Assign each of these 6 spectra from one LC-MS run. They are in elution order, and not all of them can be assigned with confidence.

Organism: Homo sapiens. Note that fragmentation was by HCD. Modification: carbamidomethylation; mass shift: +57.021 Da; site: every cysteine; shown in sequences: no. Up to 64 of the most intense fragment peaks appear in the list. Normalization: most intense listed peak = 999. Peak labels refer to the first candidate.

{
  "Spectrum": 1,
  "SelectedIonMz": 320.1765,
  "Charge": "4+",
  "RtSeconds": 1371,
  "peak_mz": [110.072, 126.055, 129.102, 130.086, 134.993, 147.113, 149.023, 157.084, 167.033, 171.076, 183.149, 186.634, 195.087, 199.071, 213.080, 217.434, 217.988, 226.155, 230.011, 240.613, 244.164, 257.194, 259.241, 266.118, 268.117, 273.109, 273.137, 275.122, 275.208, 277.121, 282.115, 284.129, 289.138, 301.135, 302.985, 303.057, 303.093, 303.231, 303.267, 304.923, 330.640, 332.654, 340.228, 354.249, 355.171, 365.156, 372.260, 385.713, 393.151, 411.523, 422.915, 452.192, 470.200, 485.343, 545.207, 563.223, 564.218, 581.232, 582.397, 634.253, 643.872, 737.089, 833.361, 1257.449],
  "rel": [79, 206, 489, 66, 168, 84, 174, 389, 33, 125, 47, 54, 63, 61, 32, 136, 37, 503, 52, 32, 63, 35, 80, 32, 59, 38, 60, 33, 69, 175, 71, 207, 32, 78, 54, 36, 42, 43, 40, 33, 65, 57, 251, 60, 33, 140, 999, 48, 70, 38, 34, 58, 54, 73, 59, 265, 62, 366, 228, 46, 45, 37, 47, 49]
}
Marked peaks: y1 +K = 147.113 | y2 +K = 275.208 | y3 +P = 372.260 | y3++ = 186.634 | y4 +L = 485.343 | y5 +P = 582.397 | y6++ +P = 340.228 | y1-H2O = 129.102 | y1-NH3 = 130.086 | y3-H2O = 354.249
Interpretation: [+42.0106]-NDEPTPPLPKK [0.90]
Theoretical neutral mass: 1276.6663 Da

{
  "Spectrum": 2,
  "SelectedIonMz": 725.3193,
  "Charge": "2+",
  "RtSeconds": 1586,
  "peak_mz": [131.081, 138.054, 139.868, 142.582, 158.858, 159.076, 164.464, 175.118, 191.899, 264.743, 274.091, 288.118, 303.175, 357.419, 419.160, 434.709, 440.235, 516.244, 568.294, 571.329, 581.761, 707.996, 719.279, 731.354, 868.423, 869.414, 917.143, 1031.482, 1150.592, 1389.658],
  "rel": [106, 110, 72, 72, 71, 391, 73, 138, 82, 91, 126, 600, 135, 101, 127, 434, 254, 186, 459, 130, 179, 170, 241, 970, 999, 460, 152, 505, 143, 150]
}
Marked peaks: y1 +R = 175.118 | y2 +Q = 303.175 | y3 +H = 440.235 | y4 +Q = 568.294 | y5 +Y = 731.354 | y6 +H = 868.423 | y6++ = 434.709 | y7 +Y = 1031.482 | y7++ = 516.244 | y8++ +M = 581.761 | b2 +SA = 159.076 | b3 +E = 288.118 | b4 +M = 419.160 | b6 +YH = 719.279 | a2 = 131.081
Interpretation: SAEMYHYQHQR [0.99]
Theoretical neutral mass: 1448.6255 Da
Taxon: Homo sapiens

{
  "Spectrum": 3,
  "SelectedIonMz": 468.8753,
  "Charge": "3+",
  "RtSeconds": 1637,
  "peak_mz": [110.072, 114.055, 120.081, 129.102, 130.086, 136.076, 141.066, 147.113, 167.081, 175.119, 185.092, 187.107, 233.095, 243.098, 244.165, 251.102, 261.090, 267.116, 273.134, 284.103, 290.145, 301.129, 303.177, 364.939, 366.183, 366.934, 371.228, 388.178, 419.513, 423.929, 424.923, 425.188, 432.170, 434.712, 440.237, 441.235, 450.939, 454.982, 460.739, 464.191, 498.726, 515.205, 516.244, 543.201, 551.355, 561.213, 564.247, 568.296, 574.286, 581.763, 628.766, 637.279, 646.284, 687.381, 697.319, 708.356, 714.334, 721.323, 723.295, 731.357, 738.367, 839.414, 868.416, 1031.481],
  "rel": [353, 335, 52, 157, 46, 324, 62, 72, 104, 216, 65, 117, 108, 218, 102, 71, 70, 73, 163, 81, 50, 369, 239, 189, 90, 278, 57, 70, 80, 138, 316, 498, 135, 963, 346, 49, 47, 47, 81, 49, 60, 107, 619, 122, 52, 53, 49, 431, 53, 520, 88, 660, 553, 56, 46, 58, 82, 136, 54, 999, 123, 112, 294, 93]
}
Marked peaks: y1 +R = 175.119 | y2 +Q = 303.177 | y3 +H = 440.237 | y4 +Q = 568.296 | y5 +Y = 731.357 | y5++ = 366.183 | y6 +H = 868.416 | y6++ = 434.712 | y7 +Y = 1031.481 | y7++ = 516.244 | y8++ +M = 581.763 | y8+++ = 388.178 | y9++ +E = 646.284 | b1 +[+42.0106]-A = 114.055 | b2 +E = 243.098 | y5-NH3 = 714.334 | y9-H2O++ = 637.279 | int EM-CO = 233.095 | int EM = 261.090 | int YH-CO = 273.134 | int YH = 301.129 | int MYH = 432.170 | int YHY = 464.191 | int EMYH = 561.213 | immonium H = 110.072 | immonium Y = 136.076
Interpretation: [+42.0106]-AEMYHYQHQR [0.99]
Theoretical neutral mass: 1403.6041 Da
Taxon: Homo sapiens

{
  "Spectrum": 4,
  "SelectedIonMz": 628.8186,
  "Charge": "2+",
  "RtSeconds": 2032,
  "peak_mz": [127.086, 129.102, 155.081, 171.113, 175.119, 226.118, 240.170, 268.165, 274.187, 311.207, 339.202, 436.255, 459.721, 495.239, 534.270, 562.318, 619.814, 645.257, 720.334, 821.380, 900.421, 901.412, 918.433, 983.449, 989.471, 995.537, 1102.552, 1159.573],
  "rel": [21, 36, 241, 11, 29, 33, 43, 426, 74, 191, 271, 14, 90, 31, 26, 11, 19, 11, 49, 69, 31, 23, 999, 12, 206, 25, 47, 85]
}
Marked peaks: y1 +R = 175.119 | y2 +V = 274.187 | y4 +ME = 534.270 | y6 +GE = 720.334 | y7 +T = 821.380 | y8 +P = 918.433 | y8++ = 459.721 | y9 +A = 989.471 | y9++ = 495.239 | y10 +L = 1102.552 | y11 +G = 1159.573 | b2 +PG = 155.081 | b3 +L = 268.165 | b4 +A = 339.202 | b5 +P = 436.255 | b10 = 983.449 | y8-H2O = 900.421 | y8-NH3 = 901.412 | a2 = 127.086 | a3 = 240.170 | a4 = 311.207 | precursor-H2O++ = 619.814 | int GL = 171.113 | int PTGEME = 645.257
Interpretation: PGLAPTGEMEVR [0.99]
Theoretical neutral mass: 1255.6231 Da
Taxon: Homo sapiens

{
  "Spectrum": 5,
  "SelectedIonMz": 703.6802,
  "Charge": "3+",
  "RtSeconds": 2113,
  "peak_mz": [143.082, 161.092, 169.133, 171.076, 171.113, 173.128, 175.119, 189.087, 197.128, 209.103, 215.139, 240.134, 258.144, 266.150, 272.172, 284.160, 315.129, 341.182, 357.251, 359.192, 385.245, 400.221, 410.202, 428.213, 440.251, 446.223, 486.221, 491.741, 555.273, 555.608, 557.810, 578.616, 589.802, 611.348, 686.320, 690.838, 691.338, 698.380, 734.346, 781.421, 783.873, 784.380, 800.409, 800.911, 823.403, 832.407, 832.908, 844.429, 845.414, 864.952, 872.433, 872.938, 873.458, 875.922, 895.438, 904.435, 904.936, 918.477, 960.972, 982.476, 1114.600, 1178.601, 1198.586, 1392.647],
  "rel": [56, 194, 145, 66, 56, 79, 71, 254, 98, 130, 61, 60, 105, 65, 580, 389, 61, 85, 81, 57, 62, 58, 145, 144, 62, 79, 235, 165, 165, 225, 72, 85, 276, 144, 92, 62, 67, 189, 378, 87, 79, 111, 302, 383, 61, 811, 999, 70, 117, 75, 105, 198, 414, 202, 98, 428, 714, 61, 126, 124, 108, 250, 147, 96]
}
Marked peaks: y1 +R = 175.119 | y2 +P = 272.172 | y5 +PLE = 611.348 | y6 +S = 698.380 | y7 +M[+15.9949] = 845.414 | y8 +H = 982.476 | y8++ = 491.741 | y10 +PV = 1178.601 | y10++ = 589.802 | y12++ +SD = 690.838 | y13++ +S = 734.346 | y14++ +V = 783.873 | y15++ +P = 832.407 | y16++ +S = 875.922 | y17++ +G = 904.435 | y18++ +L = 960.972 | b2 +TS = 189.087 | b4 +LG = 359.192 | b5 +S = 446.223 | y7-CH4SO = 781.421 | y8-CH4SO = 918.477 | y10-CH4SO = 1114.600 | y15-CH4SO++ = 800.409 | y15-H2O++ = 823.403 | y17-CH4SO++ = 872.433 | y17-H2O++ = 895.438 | b2-H2O = 171.076 | b3-H2O = 284.160 | b4-H2O = 341.182 | b5-H2O = 428.213 | a2 = 161.092 | int PV-CO = 169.133 | int LG = 171.113 | int PV = 197.128 | int SLG-H2O = 240.134 | int SLG = 258.144 | int PVSSD = 486.221 | y12++ iso1 = 691.338 | y14++ iso1 = 784.380 | y15-CH4SO++ iso1 = 800.911 | y15++ iso1 = 832.908 | y17-CH4SO++ iso1 = 872.938 | y17++ iso1 = 904.936
Interpretation: TSLGSPVSSDPVHM[+15.9949]SPLEPR [0.99]
Theoretical neutral mass: 2108.0208 Da
Taxon: Homo sapiens

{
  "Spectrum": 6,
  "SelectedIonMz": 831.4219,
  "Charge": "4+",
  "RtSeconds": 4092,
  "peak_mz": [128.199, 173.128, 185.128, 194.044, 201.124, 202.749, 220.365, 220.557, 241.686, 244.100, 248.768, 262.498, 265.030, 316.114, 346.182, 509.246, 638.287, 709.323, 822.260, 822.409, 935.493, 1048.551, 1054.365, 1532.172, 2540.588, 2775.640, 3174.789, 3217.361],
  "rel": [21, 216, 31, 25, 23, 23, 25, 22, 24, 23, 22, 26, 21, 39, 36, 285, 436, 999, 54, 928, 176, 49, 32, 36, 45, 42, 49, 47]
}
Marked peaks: y3 +NGR = 346.182 | y4 +Y = 509.246 | y5 +E = 638.287 | y6 +A = 709.323 | y7 +L = 822.409 | y8 +L = 935.493 | int LS-CO = 173.128 | int LA = 185.128 | int LS = 201.124 | int DEA = 316.114
Interpretation: EKITDKEAAERLSKTVDEACLLLAEYNGR [0.60]